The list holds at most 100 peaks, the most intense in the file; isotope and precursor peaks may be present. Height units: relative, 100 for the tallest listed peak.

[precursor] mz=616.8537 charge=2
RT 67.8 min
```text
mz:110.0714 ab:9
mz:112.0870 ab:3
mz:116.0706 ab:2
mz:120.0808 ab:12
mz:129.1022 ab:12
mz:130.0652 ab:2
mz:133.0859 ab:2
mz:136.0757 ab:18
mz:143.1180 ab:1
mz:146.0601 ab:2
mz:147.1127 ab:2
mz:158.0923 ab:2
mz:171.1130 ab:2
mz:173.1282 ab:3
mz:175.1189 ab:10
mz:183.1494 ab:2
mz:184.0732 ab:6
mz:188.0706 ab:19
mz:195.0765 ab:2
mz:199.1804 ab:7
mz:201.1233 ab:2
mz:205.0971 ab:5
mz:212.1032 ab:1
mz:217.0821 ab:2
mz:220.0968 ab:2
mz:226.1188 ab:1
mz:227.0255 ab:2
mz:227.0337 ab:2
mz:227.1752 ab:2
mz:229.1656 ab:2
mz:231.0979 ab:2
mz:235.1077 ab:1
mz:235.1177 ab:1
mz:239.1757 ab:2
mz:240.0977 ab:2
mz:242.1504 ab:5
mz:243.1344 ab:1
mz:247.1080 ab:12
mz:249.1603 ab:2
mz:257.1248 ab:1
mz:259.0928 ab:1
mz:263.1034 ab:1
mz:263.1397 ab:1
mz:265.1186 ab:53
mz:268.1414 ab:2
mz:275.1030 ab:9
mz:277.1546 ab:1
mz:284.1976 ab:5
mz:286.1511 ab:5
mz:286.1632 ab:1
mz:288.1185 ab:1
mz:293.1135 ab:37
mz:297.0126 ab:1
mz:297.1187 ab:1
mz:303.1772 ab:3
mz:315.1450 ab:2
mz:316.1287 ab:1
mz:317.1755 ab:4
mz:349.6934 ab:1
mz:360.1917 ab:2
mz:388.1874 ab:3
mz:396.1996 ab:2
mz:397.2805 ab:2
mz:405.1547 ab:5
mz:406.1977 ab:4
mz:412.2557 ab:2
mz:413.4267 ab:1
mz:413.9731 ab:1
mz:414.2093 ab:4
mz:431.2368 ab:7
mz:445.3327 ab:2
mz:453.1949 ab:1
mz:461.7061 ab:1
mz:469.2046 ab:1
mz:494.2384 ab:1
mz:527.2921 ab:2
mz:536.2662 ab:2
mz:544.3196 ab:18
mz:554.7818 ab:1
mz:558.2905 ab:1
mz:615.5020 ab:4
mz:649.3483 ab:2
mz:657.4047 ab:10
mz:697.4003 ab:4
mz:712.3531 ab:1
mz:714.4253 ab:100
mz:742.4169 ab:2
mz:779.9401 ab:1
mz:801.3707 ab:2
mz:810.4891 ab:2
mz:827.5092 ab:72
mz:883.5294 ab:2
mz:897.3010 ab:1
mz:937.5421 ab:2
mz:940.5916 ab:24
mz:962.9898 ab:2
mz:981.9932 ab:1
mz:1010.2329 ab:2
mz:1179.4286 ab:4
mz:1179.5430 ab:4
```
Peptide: EYIIGLLQQR (secure, 99%)
PTMs: none
Monoisotopic mass: 1231.6925 Da
Precursor error: +0.3 ppm
Intensity explained: 70%
Protein's organism: Homo sapiens
Measured neutral mass: 1231.693 Da
Order taken from the database: E1-Y2
Fragment ions:
ion	m/z
R-NH3 immonium	112.0870
Y immonium	136.0757
internal IG-CO	143.1180
y1-NH3	158.0923
internal IG	171.1130
y1	175.1189
internal II-CO	199.1804
internal II	227.1752
internal LQ	242.1504
internal YI-CO	249.1603
internal QQ	257.1248
a2	265.1186
b2-H2O	275.1030
internal YI	277.1546
internal IIG	284.1976
y2-NH3	286.1511
b2	293.1135
y2	303.1772
b3-H2O	388.1874
internal IIGL	397.2805
b3	406.1977
internal GLLQ	412.2557
y3-NH3	414.2093
y3	431.2368
y4-NH3	527.2921
y4	544.3196
b5-H2O	558.2905
y5	657.4047
y6-NH3	697.4003
y6	714.4253
y7-NH3	810.4891
y7	827.5092
y8	940.5916

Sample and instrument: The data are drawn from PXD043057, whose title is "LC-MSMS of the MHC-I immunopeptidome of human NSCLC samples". The analysed material came from Homo sapiens. Sample conditions: material: lung tumor tissue; clinical group: non-small cell lung carcinoma; extract: MHC class I immunoprecipitation (W6/32), eluted peptides. Prep note: protease digestion skipped. For these measurements the instrument was orbitrap.